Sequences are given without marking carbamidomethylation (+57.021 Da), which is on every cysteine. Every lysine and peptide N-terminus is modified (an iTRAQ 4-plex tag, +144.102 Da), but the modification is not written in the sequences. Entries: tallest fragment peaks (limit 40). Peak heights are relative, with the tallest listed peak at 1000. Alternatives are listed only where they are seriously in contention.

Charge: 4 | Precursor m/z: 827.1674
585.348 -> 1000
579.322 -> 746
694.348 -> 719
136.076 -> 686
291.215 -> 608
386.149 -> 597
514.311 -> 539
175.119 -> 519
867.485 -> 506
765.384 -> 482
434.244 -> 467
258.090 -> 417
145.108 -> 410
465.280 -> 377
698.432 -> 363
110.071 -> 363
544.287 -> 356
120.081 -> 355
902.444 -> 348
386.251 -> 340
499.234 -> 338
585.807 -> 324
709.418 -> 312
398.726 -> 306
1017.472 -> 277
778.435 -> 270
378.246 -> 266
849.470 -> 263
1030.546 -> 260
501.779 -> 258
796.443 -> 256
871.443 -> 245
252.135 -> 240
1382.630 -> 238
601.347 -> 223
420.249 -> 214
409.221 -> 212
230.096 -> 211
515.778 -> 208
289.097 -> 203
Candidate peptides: {"KYESAYGTQFTPCQLLLDHAN(+0.98)NSSK": "95%"}
Formula: C137[13C]9H225N36[15N]3O46S | Calculated mass: 3304.6400 Da | Precursor mass error: +0.2 ppm | Organism: Mus musculus | Precursor neutral mass: 3304.640 Da
What each peak is:
mz,ion
291.215,y1 +K
378.246,y2 +S
465.280,y3 +S
579.322,y4 +N
694.348,y5 +N(+0.98)
765.384,y6 +A
902.444,y7 +H
1017.472,y8 +D
871.443,y14 2+
709.418,b3 +KYE
796.443,b4 +S
398.726,b4 2+
867.485,b5 +A
434.244,b5 2+
1030.546,b6 +Y
515.778,b6 2+
544.287,b7 2+ +G
778.435,b4-H2O
849.470,b5-H2O
585.807,b8-H2O 2+
230.096,int(PC-CO)
258.090,int(PC)
289.097,int(CQ)
386.149,int(PCQ)
499.234,int(PCQL)
110.071,H immonium
120.081,F immonium
136.076,Y immonium
145.108,intact tag

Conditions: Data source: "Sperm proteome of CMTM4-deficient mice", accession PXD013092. Sample: Mus musculus. The sample: material: sperm; itraq mix: Cmtm4 knockout and wild type. Digest: trypsin. Note that the instrument was Q Exactive.